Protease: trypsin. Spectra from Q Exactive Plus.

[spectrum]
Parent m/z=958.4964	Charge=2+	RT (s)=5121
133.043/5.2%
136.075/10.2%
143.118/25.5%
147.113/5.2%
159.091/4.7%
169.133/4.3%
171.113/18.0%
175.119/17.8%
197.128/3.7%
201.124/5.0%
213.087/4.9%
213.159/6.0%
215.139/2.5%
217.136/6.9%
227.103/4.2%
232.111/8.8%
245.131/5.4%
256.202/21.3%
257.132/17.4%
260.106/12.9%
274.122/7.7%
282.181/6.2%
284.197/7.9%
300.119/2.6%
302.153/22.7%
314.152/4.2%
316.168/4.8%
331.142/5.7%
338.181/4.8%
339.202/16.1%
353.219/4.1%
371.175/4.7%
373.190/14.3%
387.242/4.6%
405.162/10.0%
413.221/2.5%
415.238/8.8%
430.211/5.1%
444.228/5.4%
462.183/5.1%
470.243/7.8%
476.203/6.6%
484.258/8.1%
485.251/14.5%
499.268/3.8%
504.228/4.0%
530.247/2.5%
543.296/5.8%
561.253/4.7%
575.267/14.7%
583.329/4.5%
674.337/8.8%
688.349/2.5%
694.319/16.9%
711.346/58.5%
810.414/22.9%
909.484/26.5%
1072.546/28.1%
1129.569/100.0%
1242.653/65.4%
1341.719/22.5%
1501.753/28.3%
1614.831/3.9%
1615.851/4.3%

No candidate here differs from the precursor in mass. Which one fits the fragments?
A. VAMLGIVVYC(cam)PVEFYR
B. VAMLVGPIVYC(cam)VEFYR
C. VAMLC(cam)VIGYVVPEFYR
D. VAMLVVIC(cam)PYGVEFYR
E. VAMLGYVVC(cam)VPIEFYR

C fits best. Matched b and y fragment ions: 9 for A, 8 for B, 17 for C, 8 for D and 8 for E.

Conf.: 0.99
Annotated peaks: 133.043 -> Imm-C(cam), 136.075 -> Imm-Y, 143.118 -> a2, 169.133 -> internal-VP-CO, 171.113 -> b2, 175.119 -> y1, 197.128 -> internal-VP, 213.159 -> internal-VI, 217.136 -> internal-ML-CO, 227.103 -> internal-PE, 232.111 -> internal-C(cam)V-CO, 245.131 -> internal-ML, 260.106 -> internal-C(cam)V, 274.122 -> internal-LC(cam), 302.153 -> b3, 316.168 -> internal-AML, 338.181 -> y2, 373.190 -> internal-LC(cam)V, 387.242 -> a4, 405.162 -> internal-MLC(cam), 415.238 -> b4, 430.211 -> internal-C(cam)VIG, 476.203 -> internal-AMLC(cam), 485.251 -> y3, 504.228 -> internal-MLC(cam)V, 575.267 -> b5, 674.337 -> b6, 694.319 -> y5-NH3, 711.346 -> y5, 810.414 -> y6, 909.484 -> y7, 1072.546 -> y8, 1129.569 -> y9, 1242.653 -> y10, 1341.719 -> y11, 1501.753 -> y12, 1614.831 -> y13